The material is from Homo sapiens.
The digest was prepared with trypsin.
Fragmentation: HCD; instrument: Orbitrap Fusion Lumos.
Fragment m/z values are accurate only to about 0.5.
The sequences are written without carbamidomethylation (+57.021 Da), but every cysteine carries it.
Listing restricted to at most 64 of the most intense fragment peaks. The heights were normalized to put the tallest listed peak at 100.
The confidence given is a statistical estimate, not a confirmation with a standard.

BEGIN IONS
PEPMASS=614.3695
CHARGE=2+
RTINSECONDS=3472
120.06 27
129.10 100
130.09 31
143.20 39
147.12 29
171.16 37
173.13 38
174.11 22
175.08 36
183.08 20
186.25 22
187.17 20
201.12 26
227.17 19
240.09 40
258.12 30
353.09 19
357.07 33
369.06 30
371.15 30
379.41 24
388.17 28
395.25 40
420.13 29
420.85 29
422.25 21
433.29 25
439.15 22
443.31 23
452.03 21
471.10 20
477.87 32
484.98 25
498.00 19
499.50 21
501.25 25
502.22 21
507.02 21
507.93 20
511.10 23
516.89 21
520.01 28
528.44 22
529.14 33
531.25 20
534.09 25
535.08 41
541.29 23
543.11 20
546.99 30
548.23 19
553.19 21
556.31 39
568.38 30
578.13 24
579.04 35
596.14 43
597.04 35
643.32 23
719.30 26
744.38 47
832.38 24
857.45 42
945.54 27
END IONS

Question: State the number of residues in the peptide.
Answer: 13 residues long.

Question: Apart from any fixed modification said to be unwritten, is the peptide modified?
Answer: No, none.

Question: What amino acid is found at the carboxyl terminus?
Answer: Lysine, K.

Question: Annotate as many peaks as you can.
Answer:
147.12 → y1 +K
388.17 → y4 +AGI
556.31 → y6 +PA
643.32 → y7 +S
744.38 → y8 +T
857.45 → y9 +L
579.04 → y12²⁺ +VSL
171.16 → b2 +AV
258.12 → b3 +S
371.15 → b4 +L
129.10 → y1-H2O
240.09 → b3-H2O
143.20 → a2

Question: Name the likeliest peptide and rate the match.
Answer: AVSLLTSPAAGIK
Reliability: 0.99